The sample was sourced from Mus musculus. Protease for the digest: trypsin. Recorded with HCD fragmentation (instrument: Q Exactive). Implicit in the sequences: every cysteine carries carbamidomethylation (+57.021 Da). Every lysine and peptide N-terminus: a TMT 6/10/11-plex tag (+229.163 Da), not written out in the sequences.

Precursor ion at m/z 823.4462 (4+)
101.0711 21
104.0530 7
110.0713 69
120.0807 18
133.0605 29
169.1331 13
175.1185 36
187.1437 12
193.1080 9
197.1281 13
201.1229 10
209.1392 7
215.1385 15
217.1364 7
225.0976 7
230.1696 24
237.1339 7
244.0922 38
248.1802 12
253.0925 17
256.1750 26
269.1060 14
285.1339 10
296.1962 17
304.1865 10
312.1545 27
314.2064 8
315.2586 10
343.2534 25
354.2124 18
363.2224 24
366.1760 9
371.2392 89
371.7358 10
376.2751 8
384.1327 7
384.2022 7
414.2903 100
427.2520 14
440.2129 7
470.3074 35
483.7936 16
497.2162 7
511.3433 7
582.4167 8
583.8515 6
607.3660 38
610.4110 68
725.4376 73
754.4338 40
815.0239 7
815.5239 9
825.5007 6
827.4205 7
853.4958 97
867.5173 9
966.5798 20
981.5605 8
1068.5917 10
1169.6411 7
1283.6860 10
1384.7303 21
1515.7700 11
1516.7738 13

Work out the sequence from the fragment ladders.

Precursor m/z = 823.4462, charge = 4+, neutral mass = 3289.756 Da.

Beginning at water plus a proton (19.018), read the y ions from the C-terminus:
y1 175.1185: +156.1007 = R
y3 371.2392: +196.1207 = a gap, perhaps P + V
y4 470.3074: +99.0682 = V
y5 607.3660: +137.0586 = H
y6 754.4338: +147.0678 = F
y7 867.5173: +113.0835 = L/I
y8 981.5605: +114.0432 = N
y9 1068.5917: +87.0312 = S
y10 1169.6411: +101.0494 = T
y11 1283.6860: +114.0449 = N
y12 1384.7303: +101.0443 = T
y13 1515.7700: +131.0397 = M
What remains between the final y ion and the whole peptide (MH+)? 1774.99 = a gap that this step does not resolve

b series read N-terminus first; origin at a proton (1.007):
b1 343.2534: +342.2461 = L/I with the terminal +229.16
b2 414.2903: +71.0369 = A
b3 511.3433: +97.0530 = P
b4 610.4110: +99.0677 = V
b5 725.4376: +115.0266 = D
b6 853.4958: +128.0582 = Q
b7 966.5798: +113.0840 = L/I

Given the precursor mass, the b ion at 966.5798 and the y ion at 1515.7700 break bonds that are 809.42 apart: a gap that this step does not resolve

Sequence with mass gaps: LAPVDQL[809.42]MTNTSNLFHV[196.1207]R. L stands for leucine or isoleucine, which have the same mass.

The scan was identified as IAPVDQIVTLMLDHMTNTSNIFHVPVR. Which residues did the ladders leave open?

The gap of 809.42 is VTLMLDH, calculated 809.411.
The gap of 196.1207 is PV, calculated 196.121.
The whole peptide comes to 3289.752 Da, against 3289.756 measured.

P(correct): 0.99
Fragment matches: {"y1": 175.1185, "y3": 371.2392, "y4": 470.3074, "y5": 607.3660, "y5²⁺": 304.1865, "y6": 754.4338, "y7": 867.5173, "y8": 981.5605, "y9": 1068.5917, "y10": 1169.6411, "y11": 1283.6860, "y12": 1384.7303, "y13": 1515.7700, "b1": 343.2534, "b2": 414.2903, "b3": 511.3433, "b4": 610.4110, "b5": 725.4376, "b6": 853.4958, "b7": 966.5798, "y2-H2O": 256.1750, "y3-NH3": 354.2124, "a1": 315.2586, "a4": 582.4167, "a6": 825.5007, "internal-PV-CO": 169.1331, "internal-TL-CO": 187.1437, "internal-PV": 197.1281, "internal-VT": 201.1229, "internal-HV-CO": 209.1392, "internal-TL": 215.1385, "internal-DH-CO": 225.0976, "internal-HV": 237.1339, "internal-DQ": 244.0922, "internal-DH": 253.0925, "internal-HM": 269.1060, "internal-FH": 285.1339, "internal-VPV": 296.1962, "internal-PVD": 312.1545, "internal-IVT": 314.2064, "internal-LDH": 366.1760, "internal-DHM": 384.1327, "internal-FHV": 384.2022, "internal-PVDQ": 440.2129, "internal-MLDH": 497.2162, "immonium Q": 101.0711, "immonium M": 104.0530, "immonium H": 110.0713, "immonium F": 120.0807, "tag ion": 230.1696, "y13 M+1": 1516.7738}